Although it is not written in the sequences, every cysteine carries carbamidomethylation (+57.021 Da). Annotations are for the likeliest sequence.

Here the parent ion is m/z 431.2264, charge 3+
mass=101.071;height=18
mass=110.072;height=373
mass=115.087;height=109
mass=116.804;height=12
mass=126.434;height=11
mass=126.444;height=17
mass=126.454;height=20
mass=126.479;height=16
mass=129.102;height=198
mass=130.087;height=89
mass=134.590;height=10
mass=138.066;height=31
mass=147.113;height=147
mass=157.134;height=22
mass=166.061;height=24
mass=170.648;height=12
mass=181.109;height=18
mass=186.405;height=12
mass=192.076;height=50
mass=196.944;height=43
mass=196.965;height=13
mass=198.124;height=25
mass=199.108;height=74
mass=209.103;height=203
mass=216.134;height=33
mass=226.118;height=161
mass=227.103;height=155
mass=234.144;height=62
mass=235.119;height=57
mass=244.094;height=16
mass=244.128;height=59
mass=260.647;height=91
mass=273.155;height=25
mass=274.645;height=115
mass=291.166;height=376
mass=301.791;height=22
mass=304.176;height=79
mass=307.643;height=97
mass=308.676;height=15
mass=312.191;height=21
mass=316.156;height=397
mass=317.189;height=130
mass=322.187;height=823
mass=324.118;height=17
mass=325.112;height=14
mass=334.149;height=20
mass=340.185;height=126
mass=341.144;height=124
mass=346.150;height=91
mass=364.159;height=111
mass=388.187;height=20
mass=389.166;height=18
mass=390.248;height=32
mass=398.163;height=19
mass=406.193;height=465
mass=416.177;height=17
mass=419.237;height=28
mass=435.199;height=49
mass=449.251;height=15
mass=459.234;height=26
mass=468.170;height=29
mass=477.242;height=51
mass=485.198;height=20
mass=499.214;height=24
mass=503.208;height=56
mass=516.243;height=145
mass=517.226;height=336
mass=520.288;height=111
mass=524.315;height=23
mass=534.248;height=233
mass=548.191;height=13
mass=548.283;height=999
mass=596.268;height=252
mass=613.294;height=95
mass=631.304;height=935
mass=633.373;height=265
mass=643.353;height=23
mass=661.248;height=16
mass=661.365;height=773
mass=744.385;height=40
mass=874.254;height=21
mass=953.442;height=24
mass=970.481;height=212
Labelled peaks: 147.113: y1 +K, 234.144: y2 +S, 291.166: y3 +G, 406.193: y4 +D, 534.248: y5 +Q, 631.304: y6 +P, 316.156: y6++, 744.385: y7 +L, 970.481: y9 +PE, 322.187: b3 +LAH, 419.237: b4 +P, 548.283: b5 +E, 274.645: b5++, 661.365: b6 +L, 129.102: y1-H2O, 130.087: y1-NH3, 216.134: y2-H2O, 273.155: y3-H2O, 388.187: y4-H2O, 389.166: y4-NH3, 516.243: y5-H2O, 517.226: y5-NH3, 613.294: y6-H2O, 307.643: y6-NH3++, 304.176: b3-H2O, 643.353: b6-H2O, 157.134: a2, 520.288: a5, 633.373: a6, 181.109: internal AH-CO, 198.124: internal PQ-CO, 199.108: internal PE-CO, 209.103: internal AH, 226.118: internal PQ, 227.103: internal PE, 235.119: internal HP, 244.094: internal QD, 340.185: internal PEL, 341.144: internal PQD, 346.150: internal HPE-H2O, 364.159: internal HPE, 398.163: internal PQDG, 435.199: internal AHPE, 477.242: internal HPEL, 485.198: internal PQDGS, 101.071: immonium Q, 110.072: immonium H
Rank 1: LAHPELPQDGSK
Probability: 0.99
Elemental formula: C56H90N16O19
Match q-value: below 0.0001
Protein: Inosine/uridine-preferring nucleoside hydrolase domain-containing protein (SMACR_04953, A0A8S9A497)
Residues: 243-254
Species: Sordaria macrospora
Precursor neutral mass: 1290.657 Da
Stretches of unproven order: L1-H3

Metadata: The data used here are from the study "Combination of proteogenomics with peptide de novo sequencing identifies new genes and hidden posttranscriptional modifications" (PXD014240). Sample source (organism): Sordaria macrospora. Sample conditions: strain: R19027 (wild type); genotype: wild type; genome: PRJNA391581; material: mycelium; time: 7 days; medium: BMM liquid medium; method: trypsin digestion, pH 8. Digestion enzyme: trypsin.